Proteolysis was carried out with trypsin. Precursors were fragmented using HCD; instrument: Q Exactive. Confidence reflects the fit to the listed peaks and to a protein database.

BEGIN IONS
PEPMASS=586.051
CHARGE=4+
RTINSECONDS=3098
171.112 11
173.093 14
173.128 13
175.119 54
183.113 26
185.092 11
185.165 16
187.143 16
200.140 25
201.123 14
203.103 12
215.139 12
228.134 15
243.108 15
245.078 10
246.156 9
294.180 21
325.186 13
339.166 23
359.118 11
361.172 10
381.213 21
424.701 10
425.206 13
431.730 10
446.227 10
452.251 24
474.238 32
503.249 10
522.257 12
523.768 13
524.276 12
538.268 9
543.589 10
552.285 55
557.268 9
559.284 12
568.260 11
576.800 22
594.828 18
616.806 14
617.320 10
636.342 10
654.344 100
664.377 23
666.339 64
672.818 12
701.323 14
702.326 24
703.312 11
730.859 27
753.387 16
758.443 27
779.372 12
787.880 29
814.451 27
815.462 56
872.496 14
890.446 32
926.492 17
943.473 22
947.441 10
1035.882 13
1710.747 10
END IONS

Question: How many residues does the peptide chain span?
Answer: Its length is 22 residues.

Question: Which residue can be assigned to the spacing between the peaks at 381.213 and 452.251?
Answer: The step is 71.038; alanine (A) has residue mass 71.037 and matches it.

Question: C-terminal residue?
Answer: K, lysine.

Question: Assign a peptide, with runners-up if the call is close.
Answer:
#1 VN[+0.9840]GERPVHGVGIDENITTASFK: 95%

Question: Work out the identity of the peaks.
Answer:
294.180: y2
359.118: internal DEN
361.172: internal TTAS
381.213: y3
452.251: y4
474.238: b9²⁺
523.768: b10²⁺
552.285: b11²⁺
557.268: b5
654.344: y6
666.339: b13²⁺
730.859: b14²⁺
753.387: b7
779.372: b15-NH3²⁺
787.880: b15²⁺
890.446: b8

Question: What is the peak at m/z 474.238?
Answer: At m/z 474.238 the ion is b9²⁺, which denotes the first 9 residues (VNGERPVHG), charge 2+.

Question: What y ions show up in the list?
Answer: y2, y3, y4 and y6.

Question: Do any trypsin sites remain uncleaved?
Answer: Zero.